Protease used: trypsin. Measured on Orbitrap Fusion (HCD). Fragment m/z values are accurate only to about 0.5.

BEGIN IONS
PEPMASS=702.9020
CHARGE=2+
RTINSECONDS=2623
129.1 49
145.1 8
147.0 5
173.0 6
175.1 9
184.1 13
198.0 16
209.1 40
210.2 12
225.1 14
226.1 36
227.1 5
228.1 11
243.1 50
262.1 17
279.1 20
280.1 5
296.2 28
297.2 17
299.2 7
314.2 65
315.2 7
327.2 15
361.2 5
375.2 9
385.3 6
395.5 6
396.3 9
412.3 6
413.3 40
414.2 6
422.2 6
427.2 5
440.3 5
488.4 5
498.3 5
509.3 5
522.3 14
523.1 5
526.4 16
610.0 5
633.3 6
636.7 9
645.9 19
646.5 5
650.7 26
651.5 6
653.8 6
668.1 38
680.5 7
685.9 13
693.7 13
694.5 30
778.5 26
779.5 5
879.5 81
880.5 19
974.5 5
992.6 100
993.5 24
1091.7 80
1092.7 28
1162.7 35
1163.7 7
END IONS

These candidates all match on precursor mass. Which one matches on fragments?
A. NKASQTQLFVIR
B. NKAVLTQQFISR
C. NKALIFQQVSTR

Best fit: B
How many b and y ions match? 7 for A, 16 for B and 7 for C.

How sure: 0.99
Assignments: 175.1: y1 | 225.1: b2-H2O | 226.1: b2-NH3 | 243.1: b2 | 262.1: y2 | 296.2: b3-H2O | 314.2: b3 | 375.2: y3 | 385.3: a4 | 396.3: b4-NH3 | 413.3: b4 | 414.2: b4+i | 440.3: y7^2 | 498.3: a5 | 509.3: b5-NH3 | 522.3: y4 | 523.1: y4+i | 526.4: b5 | 633.3: y5-NH3 | 645.9: y11^2 | 778.5: y6 | 779.5: y6+i | 879.5: y7 | 880.5: y7+i | 974.5: y8-H2O | 992.6: y8 | 993.5: y8+i | 1091.7: y9 | 1092.7: y9+i | 1162.7: y10 | 1163.7: y10+i